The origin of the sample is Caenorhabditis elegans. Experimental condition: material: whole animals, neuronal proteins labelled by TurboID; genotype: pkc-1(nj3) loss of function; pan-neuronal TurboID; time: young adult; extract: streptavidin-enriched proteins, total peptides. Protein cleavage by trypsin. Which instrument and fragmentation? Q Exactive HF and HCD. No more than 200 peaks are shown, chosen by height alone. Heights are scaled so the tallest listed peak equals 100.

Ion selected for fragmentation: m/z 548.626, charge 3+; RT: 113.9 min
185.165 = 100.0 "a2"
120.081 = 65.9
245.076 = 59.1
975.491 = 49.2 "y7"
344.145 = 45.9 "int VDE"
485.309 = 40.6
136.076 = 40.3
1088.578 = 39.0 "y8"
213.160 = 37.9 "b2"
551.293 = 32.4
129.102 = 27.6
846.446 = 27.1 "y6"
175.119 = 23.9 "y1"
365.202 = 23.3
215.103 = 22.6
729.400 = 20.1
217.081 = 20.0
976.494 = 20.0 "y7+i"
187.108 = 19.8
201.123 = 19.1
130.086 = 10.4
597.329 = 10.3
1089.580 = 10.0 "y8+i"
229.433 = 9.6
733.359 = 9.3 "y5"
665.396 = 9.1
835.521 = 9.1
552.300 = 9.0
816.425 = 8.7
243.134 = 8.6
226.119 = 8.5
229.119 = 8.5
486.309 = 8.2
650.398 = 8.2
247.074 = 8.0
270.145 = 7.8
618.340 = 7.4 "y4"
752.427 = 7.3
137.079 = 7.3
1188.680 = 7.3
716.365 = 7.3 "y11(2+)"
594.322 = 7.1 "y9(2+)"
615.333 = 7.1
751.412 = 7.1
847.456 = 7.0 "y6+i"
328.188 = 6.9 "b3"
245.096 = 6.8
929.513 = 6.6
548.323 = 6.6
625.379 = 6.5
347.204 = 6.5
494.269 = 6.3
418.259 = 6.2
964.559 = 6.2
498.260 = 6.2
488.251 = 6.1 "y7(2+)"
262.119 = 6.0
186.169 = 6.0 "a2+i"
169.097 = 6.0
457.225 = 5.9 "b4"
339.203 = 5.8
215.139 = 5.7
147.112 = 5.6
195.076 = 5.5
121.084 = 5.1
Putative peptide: LVDEVIELDEKWR
Probability correct: 0.99
Modified residues: none
Elemental formula: C74H118N18O24
Calculated mass: 1642.8566 Da
Backbone bonds with an ion: 9 of 12
From protein: Probable serine--tRNA ligase, cytoplasmic (sars-1, Q18678)
Location: 32-44
Species: Caenorhabditis elegans
Observed mass: 1642.856 Da
Stretches of unproven order: L1-V2, E10-W12